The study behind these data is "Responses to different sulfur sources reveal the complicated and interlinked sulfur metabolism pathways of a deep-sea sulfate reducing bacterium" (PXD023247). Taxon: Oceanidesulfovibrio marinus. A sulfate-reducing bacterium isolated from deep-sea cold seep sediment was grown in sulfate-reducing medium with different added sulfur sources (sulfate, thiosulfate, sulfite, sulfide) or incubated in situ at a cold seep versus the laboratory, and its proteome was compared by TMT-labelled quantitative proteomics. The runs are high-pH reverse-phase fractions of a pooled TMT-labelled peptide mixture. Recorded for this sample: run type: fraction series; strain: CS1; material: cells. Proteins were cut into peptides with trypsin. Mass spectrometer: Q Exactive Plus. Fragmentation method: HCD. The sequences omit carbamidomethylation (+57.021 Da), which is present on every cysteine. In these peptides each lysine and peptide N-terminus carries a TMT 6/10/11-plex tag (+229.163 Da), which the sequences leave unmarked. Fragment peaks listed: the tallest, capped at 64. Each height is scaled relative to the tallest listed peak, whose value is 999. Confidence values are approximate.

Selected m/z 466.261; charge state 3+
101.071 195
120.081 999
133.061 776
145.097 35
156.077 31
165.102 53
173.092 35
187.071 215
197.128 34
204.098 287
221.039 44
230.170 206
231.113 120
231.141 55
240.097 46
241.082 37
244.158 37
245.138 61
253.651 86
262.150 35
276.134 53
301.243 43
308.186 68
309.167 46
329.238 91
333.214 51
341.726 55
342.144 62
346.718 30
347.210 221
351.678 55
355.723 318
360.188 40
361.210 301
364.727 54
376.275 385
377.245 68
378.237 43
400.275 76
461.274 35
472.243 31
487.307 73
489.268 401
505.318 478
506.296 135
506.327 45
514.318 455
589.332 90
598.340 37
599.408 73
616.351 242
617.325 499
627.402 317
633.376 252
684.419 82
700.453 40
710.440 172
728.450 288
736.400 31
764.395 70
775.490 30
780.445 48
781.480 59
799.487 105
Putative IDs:
  MQQFQEK [firm, 99%]
Mods: only the fixed ones | Bond coverage: 6 of 6 | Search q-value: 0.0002 | Source protein: OmpH family outer membrane protein (DQK91_20255, A0A6P1ZAS1) | Taxon: Oceanidesulfovibrio marinus | Precursor neutral mass: 1395.761 Da | Order not shown by the fragments: none
Ions assigned:
101.071 195 Imm-Q
120.081 999 Imm-F
133.061 776 n/a
145.097 35 n/a
156.077 31 n/a
165.102 53 n/a
173.092 35 n/a
187.071 215 n/a
197.128 34 n/a
204.098 287 n/a
221.039 44 n/a
230.170 206 intact tag
231.113 120 n/a
231.141 55 n/a
240.097 46 n/a
241.082 37 n/a
244.158 37 y2-H2O^2
245.138 61 n/a
253.651 86 n/a
262.150 35 n/a
276.134 53 int QF
301.243 43 n/a
308.186 68 y3-H2O^2
309.167 46 n/a
329.238 91 n/a
333.214 51 a1
341.726 55 n/a
342.144 62 n/a
346.718 30 n/a
347.210 221 n/a
351.678 55 n/a
355.723 318 n/a
360.188 40 n/a
361.210 301 b1
364.727 54 n/a
376.275 385 y1
377.245 68 n/a
378.237 43 n/a
400.275 76 n/a
461.274 35 a2
472.243 31 b2-NH3
487.307 73 y2-H2O
489.268 401 b2
505.318 478 y2
506.296 135 n/a
506.327 45 n/a
514.318 455 n/a
589.332 90 a3
598.340 37 n/a
599.408 73 n/a
616.351 242 y3-NH3
617.325 499 b3
627.402 317 n/a
633.376 252 y3
684.419 82 n/a
700.453 40 n/a
710.440 172 n/a
728.450 288 n/a
736.400 31 a4
764.395 70 b4
775.490 30 n/a
780.445 48 y4
781.480 59 n/a
799.487 105 n/a